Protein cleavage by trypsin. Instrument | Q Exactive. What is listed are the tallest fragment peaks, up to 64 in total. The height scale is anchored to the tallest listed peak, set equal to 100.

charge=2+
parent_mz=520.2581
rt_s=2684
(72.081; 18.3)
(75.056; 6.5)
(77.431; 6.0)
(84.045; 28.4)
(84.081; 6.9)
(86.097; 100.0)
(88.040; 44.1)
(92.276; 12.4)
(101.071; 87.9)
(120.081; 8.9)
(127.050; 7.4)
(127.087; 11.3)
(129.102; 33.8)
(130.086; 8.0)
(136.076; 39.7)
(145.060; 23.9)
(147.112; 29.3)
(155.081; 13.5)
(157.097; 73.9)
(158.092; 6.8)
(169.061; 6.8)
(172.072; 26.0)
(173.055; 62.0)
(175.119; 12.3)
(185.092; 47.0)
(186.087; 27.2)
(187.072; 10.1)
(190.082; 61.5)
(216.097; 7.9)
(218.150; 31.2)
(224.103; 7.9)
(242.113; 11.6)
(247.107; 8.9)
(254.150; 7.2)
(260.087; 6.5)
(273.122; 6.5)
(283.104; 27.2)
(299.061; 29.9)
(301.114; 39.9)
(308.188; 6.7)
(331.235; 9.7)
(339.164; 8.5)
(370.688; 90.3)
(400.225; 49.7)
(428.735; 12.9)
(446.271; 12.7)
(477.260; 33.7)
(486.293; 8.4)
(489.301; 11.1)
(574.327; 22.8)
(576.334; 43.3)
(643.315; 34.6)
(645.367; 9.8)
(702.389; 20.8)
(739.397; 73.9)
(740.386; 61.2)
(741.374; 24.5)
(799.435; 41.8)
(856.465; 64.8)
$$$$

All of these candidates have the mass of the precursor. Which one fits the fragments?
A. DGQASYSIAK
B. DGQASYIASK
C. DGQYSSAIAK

C, peptide DGQYSSAIAK.

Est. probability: 0.99
Peak identities:
  86.10 immonium L/I
  101.07 immonium Q
  739.40 y7
  173.06 b2
  88.04 a1
  576.33 y6
  301.11 b3
  136.08 immonium Y
  129.10 y1-H2O
  218.15 y2
  147.11 y1
  84.05 immonium Q-NH3
  283.10 b3-H2O
  145.06 a2
  489.30 y5
  331.24 y3
  130.09 y1-NH3
  84.08 immonium K-NH3
  273.12 a3
Likely also present: SPGPGAQSALR/2 at m/z 520.78, with y1 175.12, b2 185.09, b3 242.11, b4 339.16, y4 446.27, y5 574.33, y6 645.37, y7 702.39, y8 799.44, y9 856.47